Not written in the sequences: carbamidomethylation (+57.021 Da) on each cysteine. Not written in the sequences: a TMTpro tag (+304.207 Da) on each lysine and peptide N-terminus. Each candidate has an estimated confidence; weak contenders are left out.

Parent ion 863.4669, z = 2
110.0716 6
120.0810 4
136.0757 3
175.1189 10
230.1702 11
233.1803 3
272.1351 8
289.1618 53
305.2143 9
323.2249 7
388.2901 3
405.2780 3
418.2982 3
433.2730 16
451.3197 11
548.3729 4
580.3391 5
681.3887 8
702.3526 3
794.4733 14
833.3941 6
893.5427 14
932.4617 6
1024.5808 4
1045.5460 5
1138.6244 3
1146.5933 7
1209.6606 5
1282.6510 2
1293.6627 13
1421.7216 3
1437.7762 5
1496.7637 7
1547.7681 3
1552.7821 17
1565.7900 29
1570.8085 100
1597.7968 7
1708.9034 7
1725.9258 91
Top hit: QFTLVMNALDNR (confidence 99%)
Modifications: only the fixed ones; Elemental formula: C69[13C]7H125N19[15N]2O22S; Calculated mass: 1724.9204 Da; Mass error: -0.7 ppm; Intensity explained: 57%; Cleavages seen: 10 of 11; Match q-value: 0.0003; Protein's organism: Python bivittatus; Measured neutral mass: 1724.919 Da
Peak labels: y1 = 175.1189, y2 = 289.1618, y6 = 702.3526, y7 = 833.3941, y8 = 932.4617, y9 = 1045.5460, y10 = 1146.5933, y11 = 1293.6627, b1 = 433.2730, b2 = 580.3391, b3 = 681.3887, b4 = 794.4733, b5 = 893.5427, b6 = 1024.5808, b7 = 1138.6244, b8 = 1209.6606, b10 = 1437.7762, y2-NH3 = 272.1351, a1 = 405.2780, precursor = 1725.9258, F immonium = 120.0810, tag ion = 305.2143

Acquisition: Species sampled: Python bivittatus. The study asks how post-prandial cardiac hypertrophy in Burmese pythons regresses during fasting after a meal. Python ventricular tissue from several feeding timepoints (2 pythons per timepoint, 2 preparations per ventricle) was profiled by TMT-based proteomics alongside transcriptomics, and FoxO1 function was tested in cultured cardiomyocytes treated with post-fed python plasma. Conditions of this sample: material: heart ventricle tissue; mixed: pooled feeding timepoints (TMT multiplex). Digested with trypsin. The experiment used Q Exactive HF-X as its mass spectrometer. Processing: isotope clusters collapsed and converted to charge 1; other peaks left as measured.